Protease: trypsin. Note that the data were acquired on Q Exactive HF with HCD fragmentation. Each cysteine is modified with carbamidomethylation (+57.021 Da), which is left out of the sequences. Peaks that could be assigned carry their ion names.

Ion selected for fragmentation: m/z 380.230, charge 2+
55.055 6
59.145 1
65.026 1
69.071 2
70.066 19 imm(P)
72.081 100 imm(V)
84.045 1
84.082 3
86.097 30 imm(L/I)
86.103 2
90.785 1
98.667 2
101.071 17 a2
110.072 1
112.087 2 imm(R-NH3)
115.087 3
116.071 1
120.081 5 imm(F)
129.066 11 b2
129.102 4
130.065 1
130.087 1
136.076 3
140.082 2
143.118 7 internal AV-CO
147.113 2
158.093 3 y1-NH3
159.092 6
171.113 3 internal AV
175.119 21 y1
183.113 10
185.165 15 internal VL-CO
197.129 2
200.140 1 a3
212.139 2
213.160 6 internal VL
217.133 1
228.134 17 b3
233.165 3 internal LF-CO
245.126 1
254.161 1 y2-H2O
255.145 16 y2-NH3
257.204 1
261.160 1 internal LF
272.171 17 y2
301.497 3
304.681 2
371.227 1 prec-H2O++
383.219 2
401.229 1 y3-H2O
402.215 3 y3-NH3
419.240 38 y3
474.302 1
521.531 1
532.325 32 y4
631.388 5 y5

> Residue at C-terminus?
R, that is, arginine.

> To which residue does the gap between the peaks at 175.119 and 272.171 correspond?
That is a gap of 97.052, so it matches proline (P) (residue mass 97.053).

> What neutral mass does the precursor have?
(m/z − 1.00728) × 2 = 758.445 Da.

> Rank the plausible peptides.
GAVLFPR
Reliability: 99%
Other candidates: none found

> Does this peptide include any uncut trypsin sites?
None present.

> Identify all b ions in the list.
b2 and b3.